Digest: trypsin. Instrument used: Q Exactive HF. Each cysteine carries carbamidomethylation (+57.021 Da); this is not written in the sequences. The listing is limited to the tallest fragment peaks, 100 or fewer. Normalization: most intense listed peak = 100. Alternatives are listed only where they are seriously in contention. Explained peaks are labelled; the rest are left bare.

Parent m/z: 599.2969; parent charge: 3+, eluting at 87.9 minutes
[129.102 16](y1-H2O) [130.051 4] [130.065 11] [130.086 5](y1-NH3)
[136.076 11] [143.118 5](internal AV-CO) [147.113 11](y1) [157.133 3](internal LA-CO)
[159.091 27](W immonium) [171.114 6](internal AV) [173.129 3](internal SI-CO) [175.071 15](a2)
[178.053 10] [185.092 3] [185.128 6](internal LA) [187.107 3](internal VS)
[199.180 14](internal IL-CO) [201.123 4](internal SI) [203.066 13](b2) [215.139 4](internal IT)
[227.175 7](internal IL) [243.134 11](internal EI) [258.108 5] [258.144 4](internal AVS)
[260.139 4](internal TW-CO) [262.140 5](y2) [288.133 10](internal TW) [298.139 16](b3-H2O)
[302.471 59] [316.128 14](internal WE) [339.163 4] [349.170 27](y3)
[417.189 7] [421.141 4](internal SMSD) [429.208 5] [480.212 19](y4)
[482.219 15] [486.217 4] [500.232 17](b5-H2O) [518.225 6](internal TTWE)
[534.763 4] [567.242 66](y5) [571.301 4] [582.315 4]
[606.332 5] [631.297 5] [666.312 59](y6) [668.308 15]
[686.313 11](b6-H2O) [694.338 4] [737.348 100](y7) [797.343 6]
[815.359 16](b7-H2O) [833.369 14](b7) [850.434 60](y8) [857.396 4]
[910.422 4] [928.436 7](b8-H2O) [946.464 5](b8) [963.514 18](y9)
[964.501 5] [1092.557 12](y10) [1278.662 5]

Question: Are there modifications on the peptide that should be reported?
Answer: No reportable modification.

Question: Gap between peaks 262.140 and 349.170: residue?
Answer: Between the peaks lies a gap of 87.030, matching serine (S), for which the residue mass is 87.032.

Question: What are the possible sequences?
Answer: DSITTWEILAVSMSDK [99%]